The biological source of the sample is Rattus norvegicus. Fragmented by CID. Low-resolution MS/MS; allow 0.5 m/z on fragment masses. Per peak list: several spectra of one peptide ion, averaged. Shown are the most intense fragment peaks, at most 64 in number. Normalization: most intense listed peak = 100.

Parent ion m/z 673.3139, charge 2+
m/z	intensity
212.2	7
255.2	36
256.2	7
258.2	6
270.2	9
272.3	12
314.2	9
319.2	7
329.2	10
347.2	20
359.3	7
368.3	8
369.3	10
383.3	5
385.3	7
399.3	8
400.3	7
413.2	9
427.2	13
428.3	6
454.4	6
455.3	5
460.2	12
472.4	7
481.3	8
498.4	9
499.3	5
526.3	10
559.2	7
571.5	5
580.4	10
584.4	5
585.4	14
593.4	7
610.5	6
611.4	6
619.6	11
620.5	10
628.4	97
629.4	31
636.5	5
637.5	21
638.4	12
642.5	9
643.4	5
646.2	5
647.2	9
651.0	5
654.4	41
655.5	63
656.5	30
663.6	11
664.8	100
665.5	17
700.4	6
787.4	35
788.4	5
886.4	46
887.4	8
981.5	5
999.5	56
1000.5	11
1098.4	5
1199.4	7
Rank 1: WC(cam)IVSDHEATK (confidence 99%)
Modifications: carbamidomethylation on C2; Bonds covered: 8 of 10; Stretches of unproven order: H7-A9
Assigned peaks:
585.4,y5
700.4,y6
787.4,y7
886.4,y8
999.5,y9
580.4,y10(2+)
347.2,b2
460.2,b3
559.2,b4
646.2,b5
1098.4,b9
1199.4,b10
981.5,y9-H2O
329.2,b2-H2O
628.4,b5-H2O
664.8,p-H2O(2+)
629.4,b5-H2O M+1
788.4,y7 M+1
887.4,y8 M+1
1000.5,y9 M+1